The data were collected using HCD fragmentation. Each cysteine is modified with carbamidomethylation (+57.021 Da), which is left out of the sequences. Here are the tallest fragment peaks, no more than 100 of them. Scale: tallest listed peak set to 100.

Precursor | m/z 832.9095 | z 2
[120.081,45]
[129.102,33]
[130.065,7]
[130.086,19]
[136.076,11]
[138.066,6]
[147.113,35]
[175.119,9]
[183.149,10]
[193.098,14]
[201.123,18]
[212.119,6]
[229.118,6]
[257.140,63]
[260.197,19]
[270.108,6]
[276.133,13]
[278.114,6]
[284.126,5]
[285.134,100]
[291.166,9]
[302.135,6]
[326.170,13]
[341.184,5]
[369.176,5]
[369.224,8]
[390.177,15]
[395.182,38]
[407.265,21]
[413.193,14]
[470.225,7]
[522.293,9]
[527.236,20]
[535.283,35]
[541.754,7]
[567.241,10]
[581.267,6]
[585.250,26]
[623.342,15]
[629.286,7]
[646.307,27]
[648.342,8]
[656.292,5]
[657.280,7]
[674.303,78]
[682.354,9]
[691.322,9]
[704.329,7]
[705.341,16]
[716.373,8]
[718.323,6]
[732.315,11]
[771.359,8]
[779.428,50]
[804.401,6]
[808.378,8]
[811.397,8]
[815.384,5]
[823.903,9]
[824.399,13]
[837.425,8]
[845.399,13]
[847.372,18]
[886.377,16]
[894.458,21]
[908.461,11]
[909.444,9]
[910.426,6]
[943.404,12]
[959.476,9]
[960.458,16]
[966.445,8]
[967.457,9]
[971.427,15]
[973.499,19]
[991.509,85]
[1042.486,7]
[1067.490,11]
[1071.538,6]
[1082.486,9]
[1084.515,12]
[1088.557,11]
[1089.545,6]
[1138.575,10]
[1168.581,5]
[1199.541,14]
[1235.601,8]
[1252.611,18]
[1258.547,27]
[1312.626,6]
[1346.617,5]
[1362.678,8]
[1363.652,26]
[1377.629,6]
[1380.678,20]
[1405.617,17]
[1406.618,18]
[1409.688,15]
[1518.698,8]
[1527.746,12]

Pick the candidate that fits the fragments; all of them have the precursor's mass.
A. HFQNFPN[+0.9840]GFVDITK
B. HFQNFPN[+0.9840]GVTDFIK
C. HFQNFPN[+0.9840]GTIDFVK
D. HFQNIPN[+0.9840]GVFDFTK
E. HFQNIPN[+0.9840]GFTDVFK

Best fit: B

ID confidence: 99%
Peak identities:
imm(F)	120.081
y1-H2O	129.102
y1-NH3	130.086
y1	147.113
int VT	201.123
a2	257.140
y2	260.197
int PN[+0.9840]G	270.108
int FQ	276.133
b2	285.134
int PN[+0.9840]GV	369.176
int FQN	390.177
b3-H2O	395.182
y3	407.265
b3	413.193
int PN[+0.9840]GVT	470.225
y4	522.293
b4	527.236
int PN[+0.9840]GVTD	585.250
y5	623.342
a5	646.307
b5-H2O	656.292
b5-NH3	657.280
b5	674.303
b6	771.359
y7	779.428
precursor-H2O^2	823.903
precursor-NH3^2	824.399
b7	886.377
y8	894.458
b8	943.404
y9-H2O	973.499
y9	991.509
y10	1138.575
y11-NH3	1235.601
y11	1252.611
b11	1258.547
y12-H2O	1362.678
y12-NH3	1363.652
a12	1377.629
y12	1380.678
b12	1405.617
b12 iso1	1406.618
b13	1518.698
y13	1527.746